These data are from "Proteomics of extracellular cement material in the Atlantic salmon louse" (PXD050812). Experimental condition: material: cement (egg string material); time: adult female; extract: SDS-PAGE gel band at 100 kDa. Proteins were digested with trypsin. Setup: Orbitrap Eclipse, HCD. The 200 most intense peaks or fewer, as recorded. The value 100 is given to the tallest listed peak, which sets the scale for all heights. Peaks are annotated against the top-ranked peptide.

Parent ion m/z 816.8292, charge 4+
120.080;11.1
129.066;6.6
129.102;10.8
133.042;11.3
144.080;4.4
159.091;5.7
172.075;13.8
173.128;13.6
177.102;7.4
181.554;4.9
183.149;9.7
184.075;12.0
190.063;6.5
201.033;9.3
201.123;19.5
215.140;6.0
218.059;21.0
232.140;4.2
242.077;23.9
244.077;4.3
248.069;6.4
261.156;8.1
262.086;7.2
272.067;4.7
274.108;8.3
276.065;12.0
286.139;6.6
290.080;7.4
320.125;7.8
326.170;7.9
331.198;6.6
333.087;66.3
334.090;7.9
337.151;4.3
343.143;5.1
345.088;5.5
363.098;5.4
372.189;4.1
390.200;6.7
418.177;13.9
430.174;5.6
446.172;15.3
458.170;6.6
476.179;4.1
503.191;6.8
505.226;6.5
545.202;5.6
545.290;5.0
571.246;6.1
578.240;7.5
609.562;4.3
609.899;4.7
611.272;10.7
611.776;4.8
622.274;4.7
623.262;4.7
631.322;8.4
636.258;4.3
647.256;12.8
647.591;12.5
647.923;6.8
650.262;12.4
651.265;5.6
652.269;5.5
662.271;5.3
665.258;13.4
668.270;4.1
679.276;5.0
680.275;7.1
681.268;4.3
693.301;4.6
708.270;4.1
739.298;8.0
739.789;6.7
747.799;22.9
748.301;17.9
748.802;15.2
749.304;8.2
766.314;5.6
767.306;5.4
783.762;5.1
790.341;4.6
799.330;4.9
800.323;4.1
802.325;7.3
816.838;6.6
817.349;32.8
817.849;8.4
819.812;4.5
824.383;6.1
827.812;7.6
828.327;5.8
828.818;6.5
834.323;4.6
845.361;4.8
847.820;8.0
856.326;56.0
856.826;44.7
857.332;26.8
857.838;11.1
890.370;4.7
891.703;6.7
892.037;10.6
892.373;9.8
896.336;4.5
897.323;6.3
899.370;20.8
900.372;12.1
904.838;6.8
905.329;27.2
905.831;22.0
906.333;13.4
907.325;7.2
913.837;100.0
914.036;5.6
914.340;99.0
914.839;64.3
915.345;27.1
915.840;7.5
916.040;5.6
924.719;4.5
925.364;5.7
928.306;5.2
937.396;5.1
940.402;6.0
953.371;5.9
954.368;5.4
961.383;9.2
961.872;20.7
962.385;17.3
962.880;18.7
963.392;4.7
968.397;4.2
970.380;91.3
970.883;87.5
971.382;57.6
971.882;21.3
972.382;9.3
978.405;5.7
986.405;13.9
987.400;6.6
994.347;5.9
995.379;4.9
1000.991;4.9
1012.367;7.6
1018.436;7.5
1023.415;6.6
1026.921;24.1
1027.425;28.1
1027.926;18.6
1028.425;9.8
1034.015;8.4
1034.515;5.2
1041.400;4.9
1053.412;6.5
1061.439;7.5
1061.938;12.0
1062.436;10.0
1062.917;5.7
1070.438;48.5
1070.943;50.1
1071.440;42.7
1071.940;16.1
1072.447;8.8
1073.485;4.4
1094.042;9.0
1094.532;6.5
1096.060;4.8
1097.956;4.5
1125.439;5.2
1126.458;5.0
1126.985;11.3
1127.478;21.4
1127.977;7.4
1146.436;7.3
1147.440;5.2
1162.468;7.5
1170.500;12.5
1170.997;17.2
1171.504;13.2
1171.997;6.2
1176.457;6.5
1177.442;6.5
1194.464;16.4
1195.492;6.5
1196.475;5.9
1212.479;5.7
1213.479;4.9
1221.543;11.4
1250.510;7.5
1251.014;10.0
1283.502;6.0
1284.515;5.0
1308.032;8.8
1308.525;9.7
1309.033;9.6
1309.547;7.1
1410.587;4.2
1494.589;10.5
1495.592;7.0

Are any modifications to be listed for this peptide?
Yes, the peptide is modified: carbamidomethylation on C2, carbamidomethylation on C8, carbamidomethylation on C16, carbamidomethylation on C20 and carbamidomethylation on C24.

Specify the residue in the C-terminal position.
K, that is, lysine.

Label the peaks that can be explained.
120.080 immonium F, 129.102 y1-H2O, 133.042 immonium C(cam), 173.128 internal SL-CO, 190.063 a2, 201.123 internal SL, 218.059 b2, 248.069 internal C(+57.02)S, 261.156 y2, 276.065 internal C(+57.02)D, 286.139 internal DLG, 320.125 internal GFD, 333.087 b3, 334.090 b3 13C, 345.088 internal DC(+57.02)S-H2O, 363.098 internal DC(+57.02)S, 372.189 y3-H2O, 390.200 y3, 418.177 a4, 446.172 b4, 476.179 internal DC(+57.02)SL, 503.191 b5, 505.226 y4, 609.562 y15+++, 609.899 y15+++ 13C, 647.256 y16+++, 647.591 y16+++ 13C, 647.923 y16+++ 13C2, 650.262 b6, 651.265 b6 13C, 665.258 y5, 747.799 y12++, 748.301 y12++ 13C, 748.802 y12++ 13C2, 749.304 y12++ 13C3, 802.325 y6, 827.812 y13++, 847.820 y14-NH3++, 856.326 y14++, 856.826 y14++ 13C, 857.332 y14++ 13C2, 857.838 y14++ 13C3, 899.370 y7, 900.372 y7 13C, 904.838 y15-H2O++, 905.329 y15-NH3++, 905.831 y15-NH3++ 13C, 906.333 y15-NH3++ 13C2, 913.837 y15++, 914.340 y15++ 13C, 914.839 y15++ 13C2, 915.345 y15++ 13C3, 961.383 y16-H2O++, 961.872 y16-NH3++, 968.397 y8-H2O, 970.380 y16++, 970.883 y16++ 13C, 971.382 y16++ 13C2, 971.882 y16++ 13C3, 986.405 y8, 994.347 b9-H2O, 1026.921 y17++, 1027.425 y17++ 13C, 1027.926 y17++ 13C2, 1028.425 y17++ 13C3, 1061.439 y18-H2O++, 1061.938 y18-NH3++, 1062.436 y18-NH3++ 13C, 1070.438 y18++, 1070.943 y18++ 13C, 1071.440 y18++ 13C2, 1071.940 y18++ 13C3, 1125.439 b10, 1126.985 y19++, 1127.478 y19++ 13C, 1127.977 y19++ 13C2, 1146.436 y9, 1147.440 y9 13C, 1170.500 y20++, 1170.997 y20++ 13C, 1171.504 y20++ 13C2, 1171.997 y20++ 13C3, 1194.464 b11-H2O, 1212.479 b11, 1213.479 b11 13C, 1250.510 y21++, 1251.014 y21++ 13C, 1283.502 y10, 1284.515 y10 13C, 1308.032 y22++, 1308.525 y22++ 13C, 1309.033 y22++ 13C2, 1494.589 y12, 1495.592 y12 13C

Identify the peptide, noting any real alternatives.
GC(+57.02)DLGFDC(+57.02)SLSIIDGC(+57.02)PNHC(+57.02)SPHC(+57.02)DENK
ID confidence: 99%

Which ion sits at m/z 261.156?
The peak at m/z 261.156 is the ion y2, which here means the last 2 residues (NK), charge 1+.